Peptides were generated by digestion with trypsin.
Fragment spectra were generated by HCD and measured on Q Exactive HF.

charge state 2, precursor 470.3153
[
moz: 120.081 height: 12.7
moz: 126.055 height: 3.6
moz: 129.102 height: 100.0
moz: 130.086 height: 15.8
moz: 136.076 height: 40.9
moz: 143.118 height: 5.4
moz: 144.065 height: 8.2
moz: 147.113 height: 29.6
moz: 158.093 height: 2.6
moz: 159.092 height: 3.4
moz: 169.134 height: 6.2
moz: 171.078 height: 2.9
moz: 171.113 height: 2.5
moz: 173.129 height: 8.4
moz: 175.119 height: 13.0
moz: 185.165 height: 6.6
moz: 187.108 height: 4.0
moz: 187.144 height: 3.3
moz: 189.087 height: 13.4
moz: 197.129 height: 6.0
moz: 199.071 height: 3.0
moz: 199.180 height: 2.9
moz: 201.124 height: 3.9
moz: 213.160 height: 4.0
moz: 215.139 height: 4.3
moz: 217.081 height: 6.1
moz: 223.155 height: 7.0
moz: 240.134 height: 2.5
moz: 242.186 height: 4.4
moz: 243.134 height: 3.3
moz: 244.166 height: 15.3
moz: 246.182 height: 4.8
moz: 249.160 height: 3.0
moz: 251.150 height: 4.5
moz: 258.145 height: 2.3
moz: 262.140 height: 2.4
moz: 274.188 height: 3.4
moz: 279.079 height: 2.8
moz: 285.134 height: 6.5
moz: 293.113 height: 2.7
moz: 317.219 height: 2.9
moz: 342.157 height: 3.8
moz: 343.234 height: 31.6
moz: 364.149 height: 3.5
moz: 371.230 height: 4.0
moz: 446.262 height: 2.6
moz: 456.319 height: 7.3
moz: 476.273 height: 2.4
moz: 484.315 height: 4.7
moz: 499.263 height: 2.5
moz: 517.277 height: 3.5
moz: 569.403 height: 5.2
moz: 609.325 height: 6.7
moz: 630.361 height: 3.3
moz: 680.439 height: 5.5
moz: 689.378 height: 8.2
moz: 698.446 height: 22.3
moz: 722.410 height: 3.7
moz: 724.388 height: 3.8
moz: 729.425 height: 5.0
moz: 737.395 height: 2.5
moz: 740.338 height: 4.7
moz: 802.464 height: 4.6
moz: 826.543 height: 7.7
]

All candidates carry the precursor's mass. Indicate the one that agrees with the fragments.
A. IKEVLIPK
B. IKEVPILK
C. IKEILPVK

Option C. Matched b and y ion counts: 7 for A, 7 for B and 10 for C.

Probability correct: 99%
Fragment assignments:
147.113 y1
246.182 y2
343.234 y3
456.319 y4
569.403 y5
698.446 y6
826.543 y7
242.186 b2
371.230 b3
484.315 b4
129.102 y1-H2O
130.086 y1-NH3
680.439 y6-H2O